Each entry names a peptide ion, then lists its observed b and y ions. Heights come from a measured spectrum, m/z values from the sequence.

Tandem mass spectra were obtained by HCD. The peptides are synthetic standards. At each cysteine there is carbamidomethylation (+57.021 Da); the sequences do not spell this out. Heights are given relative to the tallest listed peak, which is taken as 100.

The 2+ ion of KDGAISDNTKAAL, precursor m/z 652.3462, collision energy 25
    132.1019 <4.00> "y1"
    203.1390 <6.00> "y2"
    244.1292 <15.00> "b2"
    274.1761 <7.00> "y3"
    301.1506 <2.00> "b3"
    372.1878 <7.00> "b4"
    402.2711 <7.00> "y4"
    485.2718 <26.00> "b5"
    503.3188 <3.00> "y5"
    515.7618 <15.00> "b10^2"
    551.2804 <68.02> "b11^2"
    572.3038 <6.00> "b6"
    586.7990 <100.00> "b12^2"
    687.3308 <11.00> "b7"
    732.3887 <4.00> "y7"
    801.3737 <6.00> "b8"
    819.4207 <17.00> "y8"
    902.4214 <14.00> "b9"
    932.5048 <6.00> "y9"
    1030.5164 <10.00> "b10"
    1060.5634 <7.00> "y11"
    1101.5535 <1.00> "b11"
    1175.5902 <9.00> "y12"

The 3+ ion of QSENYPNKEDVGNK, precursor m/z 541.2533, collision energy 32
    147.1128 <16.00> "y1"
    216.0979 <4.00> "b2"
    261.1557 <9.00> "y2"
    318.1772 <23.00> "y3"
    345.1405 <1.00> "b3"
    395.2087 <8.00> "y7^2"
    417.2456 <39.99> "y4"
    452.2302 <12.00> "y8^2"
    459.1834 <1.00> "b4"
    500.7565 <100.00> "y9^2"
    532.2725 <21.00> "y5"
    582.2882 <27.00> "y10^2"
    639.3097 <11.00> "y11^2"
    661.3151 <25.00> "y6"
    703.8309 <10.00> "y12^2"
    738.3235 <2.00> "b13^2"
    747.3470 <13.00> "y13^2"
    789.4101 <12.00> "y7"
    903.4531 <11.00> "y8"
    1000.5058 <18.01> "y9"

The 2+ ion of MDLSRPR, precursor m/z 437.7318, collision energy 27
    175.1190 <4.00> "y1"
    247.0747 <12.00> "b2"
    258.1561 <2.00> "y4^2"
    272.1717 <9.00> "y2"
    314.6981 <100.00> "y5^2"
    360.1588 <2.00> "b3"
    372.2116 <6.00> "y6^2"
    515.3049 <4.00> "y4"
    603.2919 <5.00> "b5"
    628.3889 <4.00> "y5"
    700.3447 <2.00> "b6"
    743.4158 <4.00> "y6"

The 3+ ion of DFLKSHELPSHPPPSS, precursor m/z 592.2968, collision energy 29
    106.0499 <33.01> "y1"
    193.0819 <9.00> "y2"
    263.1026 <23.00> "b2"
    290.1347 <14.00> "y3"
    364.6899 <13.00> "b6^2"
    376.1867 <4.00> "b3"
    387.1874 <29.00> "y4"
    403.1956 <20.00> "y8^2"
    429.2112 <54.00> "b7^2"
    459.7376 <5.00> "y9^2"
    484.2402 <100.00> "y5"
    485.7533 <29.00> "b8^2"
    534.2797 <10.00> "b9^2"
    577.7957 <6.00> "b10^2"
    646.3251 <41.99> "b11^2"
    694.8515 <8.00> "b12^2"
    700.3519 <10.00> "y13^2"
    728.3726 <10.00> "b6"
    743.3779 <5.00> "b13^2"
    756.8939 <14.00> "y14^2"
    805.3839 <49.00> "y8"
    835.4203 <7.00> "b15^2"
    857.4152 <14.00> "b7"
    918.4680 <6.00> "y9"
    970.4993 <11.00> "b8"

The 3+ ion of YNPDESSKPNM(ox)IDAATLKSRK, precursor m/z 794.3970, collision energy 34
    147.1128 <17.54> "y1"
    278.1135 <75.44> "b2"
    390.2459 <26.32> "y3"
    437.7771 <17.54> "y8^2"
    518.3409 <24.56> "y4"
    631.4250 <26.32> "y5"
    730.8981 <85.99> "y13^2"
    732.4727 <47.36> "y6"
    794.9456 <35.08> "y14^2"
    803.5098 <36.84> "y7"
    838.4616 <10.53> "y15^2"
    874.5469 <66.65> "y8"
    881.9777 <42.11> "y16^2"
    946.4990 <33.33> "y17^2"
    989.5738 <59.67> "y9"
    1004.0124 <40.36> "y18^2"
    1052.5388 <100.00> "y19^2"
    1102.6578 <19.30> "y10"
    1460.7889 <28.08> "y13"

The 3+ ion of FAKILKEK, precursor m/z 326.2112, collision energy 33
    147.1128 <47.00> "y1"
    219.1128 <6.00> "b2"
    276.1554 <68.02> "y2"
    347.2078 <10.00> "b3"
    379.7604 <17.00> "y6^2"
    404.2504 <81.98> "y3"
    415.2789 <13.00> "y7^2"
    460.2918 <20.00> "b4"
    517.3344 <89.01> "y4"
    630.4185 <100.00> "y5"
    758.5134 <5.00> "y6"

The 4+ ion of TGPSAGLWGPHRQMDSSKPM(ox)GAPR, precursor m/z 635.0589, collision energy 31
    159.0764 <23.68> "b2"
    172.1080 <1.32> "y3^2"
    175.1190 <7.89> "y1"
    256.1292 <11.84> "b3"
    272.1717 <2.63> "y2"
    322.6629 <51.32> "y6^2"
    343.1612 <3.95> "b4"
    386.7104 <3.95> "y7^2"
    400.2303 <13.16> "y4"
    414.1983 <7.89> "b5"
    430.2263 <2.63> "y8^2"
    471.2198 <2.63> "b6"
    473.7424 <28.96> "y9^2"
    492.9064 <7.89> "y13^3"
    531.2618 <6.58> "b11^2"
    547.2657 <6.58> "y5"
    570.9436 <25.00> "y15^3"
    584.3038 <5.26> "b7"
    589.2740 <2.63> "b17^3"
    589.9507 <59.23> "y16^3"
    596.7761 <2.63> "y11^2"
    609.3123 <2.63> "b12^2"
    644.3185 <64.45> "y6"
    651.9772 <80.27> "y17^3"
    660.8054 <3.95> "y12^2"
    689.6719 <15.78> "y18^3"
    708.6790 <100.00> "y19^3"
    713.3351 <3.95> "b20^3"
    732.3581 <84.23> "y20^3"
    738.8619 <7.89> "b14^2"
    756.0212 <14.48> "b22^3"
    761.3688 <85.55> "y21^3"
    770.3832 <3.95> "b8"
    788.3722 <5.26> "b23^3"
    793.7197 <23.68> "y22^3"
    796.3754 <3.95> "b15^2"
    807.3854 <5.26> "y14^2"
    812.7268 <9.21> "y23^3"
    855.9117 <10.53> "y15^2"
    884.4225 <27.64> "y16^2"
    946.4775 <11.84> "y9"
    947.4548 <5.26> "b18^2"
    977.4622 <15.78> "y17^2"
    1061.5164 <3.95> "b11"
    1062.5149 <5.26> "y19^2"
    1098.0334 <2.63> "y20^2"
    1141.5494 <2.63> "y21^2"